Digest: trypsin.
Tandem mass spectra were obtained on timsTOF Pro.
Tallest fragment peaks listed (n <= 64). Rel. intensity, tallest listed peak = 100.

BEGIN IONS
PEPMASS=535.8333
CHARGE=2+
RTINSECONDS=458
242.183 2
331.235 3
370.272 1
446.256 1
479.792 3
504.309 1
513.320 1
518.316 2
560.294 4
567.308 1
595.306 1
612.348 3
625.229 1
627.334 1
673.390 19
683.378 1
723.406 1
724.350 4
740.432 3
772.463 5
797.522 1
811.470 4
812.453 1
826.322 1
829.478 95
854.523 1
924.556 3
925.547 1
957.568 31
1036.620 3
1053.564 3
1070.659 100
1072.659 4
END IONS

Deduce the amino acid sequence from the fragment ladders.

Precursor m/z 535.8333 at 2+ works out to 1069.652 Da neutral mass.

The y ladder begins at 19.018 (water plus a proton) and is read from the C-terminus:
y? 331.235: +312.217 = a mass that would fit R + R
y? 446.256: +115.021 = D
y? 560.294: +114.038 = N
y? 673.390: +113.096 = L/I
y? 772.463: +99.073 = V
y? 829.478: +57.015 = G
y? 957.568: +128.090 = K
Mass difference, last y ion to MH+: 113.09 = L/I

b ladder, read from the N-terminal end, beginning with a proton (1.007):
b2 242.183: +241.176 = possibly K + L/I
b? 740.432: +498.249 = an open gap
b? 924.556: +184.124 = possibly A + L/I
Delta (MH+ - H2O - last b): 128.09 = K

That gives LKGVLND<184.124>K; these steps do not settle the rest. I and L are not distinguished.

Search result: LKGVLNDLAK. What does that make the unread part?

The gap of 184.124 is LA, calculated 184.121.
The peptide's calculated mass is 1069.650 Da.

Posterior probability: 0.99
Identified fragments:
242.183,b2
331.235,y3
446.256,y4
560.294,y5
673.390,y6
723.406,b7-NH3
740.432,b7
772.463,y7
811.470,y8-H2O
812.453,y8-NH3
829.478,y8
924.556,b9
957.568,y9
1070.659,parent